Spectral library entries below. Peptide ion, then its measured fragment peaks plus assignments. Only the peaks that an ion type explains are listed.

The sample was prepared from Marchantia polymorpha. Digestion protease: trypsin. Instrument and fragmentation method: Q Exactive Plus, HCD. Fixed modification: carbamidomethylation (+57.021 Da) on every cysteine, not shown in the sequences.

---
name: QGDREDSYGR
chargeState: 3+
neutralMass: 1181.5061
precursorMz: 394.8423
mz_array: [101.071, 102.055, 112.087, 136.075, 158.092, 169.061, 175.119, 215.115, 232.140, 284.087, 342.140, 388.838, 440.189, 441.706, 482.236, 499.222, 527.730, 569.229, 597.260, 684.254]
intensity_array: [11, 33, 16, 37, 11, 10, 45, 5, 60, 7, 15, 100, 20, 11, 35, 6, 27, 13, 8, 18]
ann: ["a1", "immonium E", "immonium R-NH3", "immonium Y", "a2", "b2-NH3", "y1", "y2-NH3", "y2", "b3-NH3", "b6-H2O++", "p-H2O+++", "b4-NH3", "y7++", "y4", "y8++", "y9++", "b5-NH3", "y5", "b6-NH3"]
How sure: very high

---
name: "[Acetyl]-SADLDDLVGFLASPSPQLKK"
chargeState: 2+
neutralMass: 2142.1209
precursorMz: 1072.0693
mz_array: [129.102, 130.086, 147.112, 226.118, 229.118, 275.207, 316.112, 344.144, 401.200, 429.195, 544.223, 613.397, 641.236, 659.247, 742.940, 754.327, 772.331, 797.488, 871.393, 884.522, 928.419, 955.556, 1063.054, 1068.639, 1215.689, 1272.723, 1371.807]
intensity_array: [8, 9, 10, 7, 8, 8, 37, 12, 11, 50, 22, 20, 7, 52, 9, 9, 49, 32, 30, 41, 13, 31, 9, 30, 16, 100, 36]
ann: ["y1-H2O", "y1-NH3", "y1", "internal PQ", "internal DL", "y2", "b3", "internal DLD", "a4", "b4", "b5", "y5", "b6-H2O", "b6", "y14++", "b7-H2O", "b7", "y7", "b8", "y8", "b9", "y9", "p-H2O++", "y10", "y11", "y12", "y13"]
How sure: very high

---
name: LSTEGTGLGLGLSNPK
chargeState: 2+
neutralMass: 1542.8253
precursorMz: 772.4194
mz_array: [129.102, 147.112, 171.076, 173.128, 183.112, 187.071, 189.087, 201.123, 203.102, 213.087, 226.154, 231.097, 244.165, 270.107, 284.160, 288.118, 300.118, 302.171, 318.129, 341.180, 358.208, 413.203, 445.239, 548.314, 558.324, 571.272, 615.345, 628.289, 646.305, 663.354, 672.359, 706.869, 728.430, 763.415, 785.450, 898.533, 955.555, 1056.602, 1095.621, 1096.605, 1113.623, 1242.665, 1343.724]
intensity_array: [8, 6, 6, 14, 7, 4, 5, 17, 10, 7, 7, 18, 39, 7, 31, 8, 8, 5, 5, 7, 17, 10, 23, 5, 10, 6, 50, 8, 4, 16, 4, 5, 19, 7, 100, 23, 64, 27, 9, 4, 60, 19, 8]
ann: ["y1-H2O", "y1", "internal ST-H2O", "a2", "b2-H2O", "internal EG", "internal ST", "b2", "internal TE-CO", "internal TE-H2O", "y2-H2O", "internal TE", "y2", "internal TEG-H2O", "b3-H2O", "internal TEG", "internal STE-H2O", "b3", "internal STE", "y3-NH3", "y3", "b4-H2O", "y4", "y12-H2O++", "y5", "b6-H2O", "y6", "b7-H2O", "b7", "y14-H2O++", "y14++", "y15-H2O++", "y7", "p-H2O++", "y8", "y9", "y10", "y11", "y12-H2O", "y12-NH3", "y12", "y13", "y14"]
How sure: very high

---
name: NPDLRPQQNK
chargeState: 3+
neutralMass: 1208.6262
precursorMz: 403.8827
mz_array: [101.071, 112.087, 129.102, 130.086, 147.113, 307.666, 365.868, 385.717, 442.258, 499.771, 614.328]
intensity_array: [32, 20, 100, 36, 48, 40, 62, 24, 66, 66, 20]
ann: ["immonium Q", "immonium R-NH3", "y1-H2O", "y1-NH3", "y1", "y5++", "y9+++", "y6++", "y7++", "y8++", "y5"]
How sure: very high